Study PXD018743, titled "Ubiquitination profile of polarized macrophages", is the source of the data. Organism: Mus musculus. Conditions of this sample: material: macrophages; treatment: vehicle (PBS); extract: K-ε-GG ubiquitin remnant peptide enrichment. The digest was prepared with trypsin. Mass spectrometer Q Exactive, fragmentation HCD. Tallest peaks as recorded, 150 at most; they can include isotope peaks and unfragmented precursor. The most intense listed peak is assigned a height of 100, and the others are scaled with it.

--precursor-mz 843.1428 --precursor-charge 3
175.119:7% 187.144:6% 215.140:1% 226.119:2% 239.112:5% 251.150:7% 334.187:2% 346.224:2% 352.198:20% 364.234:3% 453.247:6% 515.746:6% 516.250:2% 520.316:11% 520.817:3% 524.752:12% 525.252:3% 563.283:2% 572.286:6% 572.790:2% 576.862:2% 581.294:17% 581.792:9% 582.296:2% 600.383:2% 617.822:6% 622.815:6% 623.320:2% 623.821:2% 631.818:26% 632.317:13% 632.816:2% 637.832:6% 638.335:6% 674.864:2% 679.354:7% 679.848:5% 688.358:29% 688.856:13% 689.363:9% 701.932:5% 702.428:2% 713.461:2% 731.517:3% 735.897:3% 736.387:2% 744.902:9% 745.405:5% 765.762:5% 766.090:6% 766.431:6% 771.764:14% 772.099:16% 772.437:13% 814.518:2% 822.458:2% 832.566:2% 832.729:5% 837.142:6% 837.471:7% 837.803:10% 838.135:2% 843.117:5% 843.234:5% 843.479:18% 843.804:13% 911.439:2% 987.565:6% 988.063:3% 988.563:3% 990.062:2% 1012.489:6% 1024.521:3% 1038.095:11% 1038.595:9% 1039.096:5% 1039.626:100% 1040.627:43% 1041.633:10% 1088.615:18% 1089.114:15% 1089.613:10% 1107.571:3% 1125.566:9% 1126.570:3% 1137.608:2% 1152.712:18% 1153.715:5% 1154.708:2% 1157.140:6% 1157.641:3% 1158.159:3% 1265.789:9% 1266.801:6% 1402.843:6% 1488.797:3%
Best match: TLHTTASNWLHLIPQTLSPLKR (near certain)
Modifications: none | Elemental formula: C115H187N33O31 | Error: -0.2 ppm | Intensity explained: 78% | Backbone bonds with an ion: 13 of 21 | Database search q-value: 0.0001 | Precursor neutral mass: 2526.407 Da
Marked peaks:
| m/z | ion |
|---|---|
| 175.119 | y1 |
| 187.144 | a2 |
| 215.140 | b2 |
| 226.119 | int. PQ |
| 239.112 | int. HT |
| 251.150 | int. LH |
| 334.187 | b3-H2O |
| 352.198 | b3 |
| 364.234 | int. LHL |
| 453.247 | b4 |
| 520.316 | y9^2 |
| 520.817 | y9^2 M+1 |
| 563.283 | b10^2 |
| 576.862 | y10^2 |
| 600.383 | y5 |
| 622.815 | b11-H2O^2 |
| 623.320 | b11-H2O^2 M+1 |
| 623.821 | b11-H2O^2 M+2 |
| 631.818 | b11^2 |
| 632.317 | b11^2 M+1 |
| 632.816 | b11^2 M+2 |
| 679.354 | b12-H2O^2 |
| 688.358 | b12^2 |
| 688.856 | b12^2 M+1 |
| 689.363 | b12^2 M+2 |
| 701.932 | y12^2 |
| 702.428 | y12^2 M+1 |
| 713.461 | y6 |
| 735.897 | b13-H2O^2 |
| 736.387 | b13-NH3^2 |
| 744.902 | b13^2 |
| 745.405 | b13^2 M+1 |
| 771.764 | y20^3 |
| 772.099 | y20^3 M+1 |
| 772.437 | y20^3 M+2 |
| 814.518 | y7 |
| 837.142 | precursor-H2O^3 |
| 837.471 | precursor-H2O^3 M+1 |
| 837.803 | precursor-H2O^3 M+2 |
| 838.135 | precursor-H2O^3 M+3 |
| 987.565 | y17^2 |
| 988.063 | y17^2 M+1 |
| 988.563 | y17^2 M+2 |
| 1012.489 | b9 |
| 1038.095 | y18^2 |
| 1038.595 | y18^2 M+1 |
| 1039.096 | y18^2 M+2 |
| 1039.626 | y9 |
| 1040.627 | y9 M+1 |
| 1041.633 | y9 M+2 |
| 1088.615 | y19^2 |
| 1089.114 | y19^2 M+1 |
| 1089.613 | y19^2 M+2 |
| 1107.571 | b10-H2O |
| 1125.566 | b10 |
| 1126.570 | b10 M+1 |
| 1152.712 | y10 |
| 1153.715 | y10 M+1 |
| 1154.708 | y10 M+2 |
| 1157.140 | y20^2 |
| 1157.641 | y20^2 M+1 |
| 1265.789 | y11 |
| 1266.801 | y11 M+1 |
| 1402.843 | y12 |
| 1488.797 | b13 |